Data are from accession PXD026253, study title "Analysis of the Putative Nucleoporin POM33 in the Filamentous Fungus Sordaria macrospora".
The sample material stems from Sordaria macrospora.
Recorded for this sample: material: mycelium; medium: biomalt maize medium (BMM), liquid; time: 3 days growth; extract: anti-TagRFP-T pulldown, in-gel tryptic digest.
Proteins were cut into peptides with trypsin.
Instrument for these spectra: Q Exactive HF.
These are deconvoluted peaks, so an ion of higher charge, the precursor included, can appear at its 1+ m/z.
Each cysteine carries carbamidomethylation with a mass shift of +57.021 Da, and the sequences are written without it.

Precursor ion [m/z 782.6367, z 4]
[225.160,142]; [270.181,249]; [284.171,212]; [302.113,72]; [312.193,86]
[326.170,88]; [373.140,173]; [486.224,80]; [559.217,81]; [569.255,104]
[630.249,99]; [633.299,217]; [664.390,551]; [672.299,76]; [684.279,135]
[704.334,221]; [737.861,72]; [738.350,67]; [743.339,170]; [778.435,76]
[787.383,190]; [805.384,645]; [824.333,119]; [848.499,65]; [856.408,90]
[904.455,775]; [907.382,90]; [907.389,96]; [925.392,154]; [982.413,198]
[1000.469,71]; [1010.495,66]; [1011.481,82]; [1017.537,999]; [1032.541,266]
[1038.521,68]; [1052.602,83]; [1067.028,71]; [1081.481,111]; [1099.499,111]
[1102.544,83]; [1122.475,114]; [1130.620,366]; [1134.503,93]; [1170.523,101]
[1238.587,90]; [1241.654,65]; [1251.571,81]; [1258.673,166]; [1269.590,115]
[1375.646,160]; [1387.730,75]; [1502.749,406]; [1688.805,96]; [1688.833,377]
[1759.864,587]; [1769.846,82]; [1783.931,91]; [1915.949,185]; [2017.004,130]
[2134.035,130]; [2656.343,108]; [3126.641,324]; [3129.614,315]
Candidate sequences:
1. VAVPVENEDGTTGVAWDEQIIVTASFDHK | firm
Calculated mass: 3126.5146 Da; Intensity explained: 56%; Cleavages seen: 16 of 28; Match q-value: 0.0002; Measured neutral mass: 3126.518 Da; Stretches of unproven order: V1-V3, P4-T11, S25-D27, H28-K29
Annotated peaks: 284.171 y2 +HK, 633.299 y5 +SFD, 704.334 y6 +A, 805.384 y7 +T, 904.455 y8 +V, 1017.537 y9 +I, 1130.620 y10 +I, 1258.673 y11 +Q, 1387.730 y12 +E, 1502.749 y13 +D, 1688.833 y14 +W, 1759.864 y15 +A, 1915.949 y17 +GV, 2017.004 y18 +T, 270.181 b3 +VAV, 1269.590 b13, 787.383 y7-H2O, 1241.654 y11-NH3, 1251.571 b13-H2O, 302.113 int WD, 326.170 int PVE, 559.217 int WDEQ, 569.255 int PVENE, 684.279 int PVENED